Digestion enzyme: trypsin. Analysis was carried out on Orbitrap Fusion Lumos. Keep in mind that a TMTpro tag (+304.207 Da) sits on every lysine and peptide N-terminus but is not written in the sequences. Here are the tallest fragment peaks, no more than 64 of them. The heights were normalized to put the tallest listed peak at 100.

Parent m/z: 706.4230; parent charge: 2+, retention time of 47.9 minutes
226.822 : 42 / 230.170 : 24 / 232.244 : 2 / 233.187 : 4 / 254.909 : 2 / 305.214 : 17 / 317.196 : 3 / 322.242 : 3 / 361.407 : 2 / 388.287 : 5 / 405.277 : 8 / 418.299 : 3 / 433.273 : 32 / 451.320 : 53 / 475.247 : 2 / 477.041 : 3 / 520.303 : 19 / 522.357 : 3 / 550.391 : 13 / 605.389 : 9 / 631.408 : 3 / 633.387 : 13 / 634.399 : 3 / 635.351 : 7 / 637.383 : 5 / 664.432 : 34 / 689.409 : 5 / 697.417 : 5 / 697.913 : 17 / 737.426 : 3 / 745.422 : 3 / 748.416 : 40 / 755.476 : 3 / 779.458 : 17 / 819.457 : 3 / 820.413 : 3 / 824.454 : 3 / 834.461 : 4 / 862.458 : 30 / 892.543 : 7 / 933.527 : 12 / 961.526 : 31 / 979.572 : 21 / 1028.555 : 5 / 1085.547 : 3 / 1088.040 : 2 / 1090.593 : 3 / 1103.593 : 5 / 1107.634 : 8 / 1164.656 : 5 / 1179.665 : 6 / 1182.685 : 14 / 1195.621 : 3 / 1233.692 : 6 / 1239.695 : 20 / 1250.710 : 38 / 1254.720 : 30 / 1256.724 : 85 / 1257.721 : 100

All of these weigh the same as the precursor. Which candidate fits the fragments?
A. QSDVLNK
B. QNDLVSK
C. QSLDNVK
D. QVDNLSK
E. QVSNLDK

C, namely QSLDNVK. Matching b and y ions: 6 for A, 4 for B, 12 for C, 4 for D and 4 for E.

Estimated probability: 0.99
Explained peaks: {"y1 +K": 451.320, "y2 +V": 550.391, "y3 +N": 664.432, "y4 +D": 779.458, "y5 +L": 892.543, "y6 +S": 979.572, "b1 +Q": 433.273, "b2 +S": 520.303, "b3 +L": 633.387, "b4 +D": 748.416, "b5 +N": 862.458, "b6 +V": 961.526, "a1": 405.277, "a3": 605.389, "a5": 834.461, "a6": 933.527, "parent-H2O++": 697.417, "parent-NH3++": 697.913, "cleaved tag": 305.214}